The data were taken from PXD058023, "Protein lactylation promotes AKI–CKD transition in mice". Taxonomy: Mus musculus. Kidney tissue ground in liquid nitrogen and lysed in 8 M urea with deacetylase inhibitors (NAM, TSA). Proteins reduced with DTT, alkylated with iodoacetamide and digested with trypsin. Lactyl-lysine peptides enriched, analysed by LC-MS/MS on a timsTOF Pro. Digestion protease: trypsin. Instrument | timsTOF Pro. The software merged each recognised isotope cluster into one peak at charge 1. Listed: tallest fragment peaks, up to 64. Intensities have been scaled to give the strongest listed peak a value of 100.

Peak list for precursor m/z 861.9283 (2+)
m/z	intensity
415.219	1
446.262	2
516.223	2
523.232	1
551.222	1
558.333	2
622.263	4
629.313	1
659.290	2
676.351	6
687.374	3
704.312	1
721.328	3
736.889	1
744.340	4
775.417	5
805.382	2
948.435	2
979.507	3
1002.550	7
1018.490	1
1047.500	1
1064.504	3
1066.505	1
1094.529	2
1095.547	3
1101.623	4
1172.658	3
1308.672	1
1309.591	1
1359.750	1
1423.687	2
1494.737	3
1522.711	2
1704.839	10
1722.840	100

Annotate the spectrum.
1722.840 = p+ | 676.351 = y6+ | 775.417 = y7+ | 744.340 = b6+ | 979.507 = y9+ | 1494.737 = y13+ | 948.435 = b8+ | 1094.529 = y10+ | 659.290 = b12-NH3++ | 446.262 = y4+ | 805.382 = y14++ | 1423.687 = y12+ | 629.313 = b5+ | 1047.500 = b9+ | 1308.672 = y11+

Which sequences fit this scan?
- IDADK(hib)DGFVTEGELK [90%]